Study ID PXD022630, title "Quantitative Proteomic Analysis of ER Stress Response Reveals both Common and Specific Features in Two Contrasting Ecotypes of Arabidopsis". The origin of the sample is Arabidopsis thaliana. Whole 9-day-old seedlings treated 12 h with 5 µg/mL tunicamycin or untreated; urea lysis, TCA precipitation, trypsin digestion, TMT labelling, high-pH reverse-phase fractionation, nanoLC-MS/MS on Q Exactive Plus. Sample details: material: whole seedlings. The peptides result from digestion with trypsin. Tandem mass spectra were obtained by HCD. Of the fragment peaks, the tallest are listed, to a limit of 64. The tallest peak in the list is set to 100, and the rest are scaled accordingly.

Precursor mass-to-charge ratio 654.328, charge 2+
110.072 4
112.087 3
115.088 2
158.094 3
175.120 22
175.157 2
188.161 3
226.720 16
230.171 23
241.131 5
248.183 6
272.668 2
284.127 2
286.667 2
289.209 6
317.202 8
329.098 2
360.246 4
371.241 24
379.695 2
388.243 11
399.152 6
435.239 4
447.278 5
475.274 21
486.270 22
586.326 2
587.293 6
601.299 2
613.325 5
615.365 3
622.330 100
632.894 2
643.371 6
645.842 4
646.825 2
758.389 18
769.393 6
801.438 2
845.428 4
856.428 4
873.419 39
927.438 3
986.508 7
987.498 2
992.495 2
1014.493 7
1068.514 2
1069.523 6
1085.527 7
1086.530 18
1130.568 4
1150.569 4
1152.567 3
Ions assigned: [(175.12, "y1 +R"), (435.24, "y3 +LM[Oxidation]"), (317.20, "b1 +[TMT6plex]-S"), (388.24, "b2 +A"), (475.27, "b3 +S"), (643.37, "b5 +PA"), (758.39, "b6 +D"), (873.42, "b7 +D"), (986.51, "b8 +L"), (158.09, "y1-NH3"), (371.24, "y3-CH4SO"), (486.27, "y4-CH4SO"), (601.30, "y5-CH4SO"), (769.39, "y7-CH4SO"), (856.43, "y8-CH4SO"), (289.21, "a1"), (360.25, "a2"), (447.28, "a3"), (615.37, "a5"), (845.43, "a7"), (622.33, "precursor-CH4SO²⁺"), (284.13, "PAD internal"), (399.15, "PADD internal"), (112.09, "immonium R-NH3"), (230.17, "whole tag"), (987.50, "b8 13C")]
Suggested sequence: [TMT6plex]-SASPADDLM[Oxidation]R (90%)
Elemental formula: C50[13C]4H91N14[15N]O20S; Share of listed intensity explained: 74%; Backbone bonds with an ion: 8 of 9; Order taken from the database: P4-A5